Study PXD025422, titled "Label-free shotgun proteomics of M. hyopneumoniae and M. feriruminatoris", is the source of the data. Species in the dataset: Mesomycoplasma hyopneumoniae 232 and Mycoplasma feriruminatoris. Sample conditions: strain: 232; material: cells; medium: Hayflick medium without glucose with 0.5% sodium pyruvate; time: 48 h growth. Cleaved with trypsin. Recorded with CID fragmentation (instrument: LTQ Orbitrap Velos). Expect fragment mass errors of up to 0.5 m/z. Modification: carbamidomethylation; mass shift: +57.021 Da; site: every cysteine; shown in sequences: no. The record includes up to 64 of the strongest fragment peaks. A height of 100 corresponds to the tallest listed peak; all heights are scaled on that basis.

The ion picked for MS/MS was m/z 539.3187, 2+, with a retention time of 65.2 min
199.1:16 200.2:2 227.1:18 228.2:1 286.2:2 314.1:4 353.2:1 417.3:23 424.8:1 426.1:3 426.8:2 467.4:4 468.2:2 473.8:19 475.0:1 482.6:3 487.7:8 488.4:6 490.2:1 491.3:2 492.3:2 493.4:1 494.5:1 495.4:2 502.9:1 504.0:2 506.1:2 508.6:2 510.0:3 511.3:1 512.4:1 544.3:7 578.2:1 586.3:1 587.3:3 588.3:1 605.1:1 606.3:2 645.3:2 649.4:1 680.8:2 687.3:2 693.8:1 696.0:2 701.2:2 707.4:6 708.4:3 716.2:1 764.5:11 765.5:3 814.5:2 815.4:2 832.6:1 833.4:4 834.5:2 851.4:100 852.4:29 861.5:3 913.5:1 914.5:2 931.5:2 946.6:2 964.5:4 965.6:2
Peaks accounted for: 199.1 a2, 227.1 b2, 314.1 b3, 417.3 y8-H2O^2, 426.1 y8^2, 473.8 y9-H2O^2, 544.3 y5, 587.3 b6-H2O, 588.3 b6-H2O isotope, 701.2 b7-H2O, 707.4 y6, 708.4 y6 isotope, 764.5 y7, 765.5 y7 isotope, 833.4 y8-H2O, 851.4 y8, 852.4 y8 isotope, 914.5 b9-NH3, 931.5 b9, 946.6 y9-H2O, 964.5 y9, 965.6 y9 isotope
Ranking:
1. ILSGYANLVK, 0.99
Cleavages seen: 6 of 9
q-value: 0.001
From protein: Membrane insertase YidC/Oxa/ALB C-terminal domain-containing protein (mhp697, Q5ZZL1)
Position in protein: 290-299